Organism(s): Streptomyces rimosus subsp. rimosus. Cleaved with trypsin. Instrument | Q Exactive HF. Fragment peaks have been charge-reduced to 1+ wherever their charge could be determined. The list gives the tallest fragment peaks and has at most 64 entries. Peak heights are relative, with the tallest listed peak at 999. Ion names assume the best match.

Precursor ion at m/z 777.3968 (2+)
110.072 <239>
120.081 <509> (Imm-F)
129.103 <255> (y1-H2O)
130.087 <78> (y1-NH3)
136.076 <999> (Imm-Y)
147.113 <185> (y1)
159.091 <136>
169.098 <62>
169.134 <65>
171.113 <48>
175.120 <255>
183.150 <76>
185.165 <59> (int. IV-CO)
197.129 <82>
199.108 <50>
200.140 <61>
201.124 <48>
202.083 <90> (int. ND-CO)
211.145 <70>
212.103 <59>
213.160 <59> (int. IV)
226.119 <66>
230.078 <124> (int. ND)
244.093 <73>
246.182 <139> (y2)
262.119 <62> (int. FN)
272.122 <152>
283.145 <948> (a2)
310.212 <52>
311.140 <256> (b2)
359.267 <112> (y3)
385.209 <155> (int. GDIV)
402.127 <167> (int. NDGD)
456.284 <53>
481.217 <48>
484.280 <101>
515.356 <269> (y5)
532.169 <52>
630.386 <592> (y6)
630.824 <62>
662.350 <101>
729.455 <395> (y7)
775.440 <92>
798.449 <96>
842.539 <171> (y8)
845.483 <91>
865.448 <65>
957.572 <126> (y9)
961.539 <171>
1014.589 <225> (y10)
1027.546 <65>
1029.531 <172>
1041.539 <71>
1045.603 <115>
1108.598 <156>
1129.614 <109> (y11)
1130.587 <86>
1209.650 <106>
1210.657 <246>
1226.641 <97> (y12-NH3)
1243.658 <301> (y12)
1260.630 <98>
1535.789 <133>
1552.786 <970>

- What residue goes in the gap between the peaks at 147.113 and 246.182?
  gap=99.069; residue=valine (V); residue mass=99.068

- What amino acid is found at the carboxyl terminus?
  It is lysine (K).

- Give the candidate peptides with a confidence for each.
  1) YFNDGDIVDGVIVK (0.99)

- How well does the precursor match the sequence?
  Calculated m/z 777.3959 implies an error of +1.1 ppm.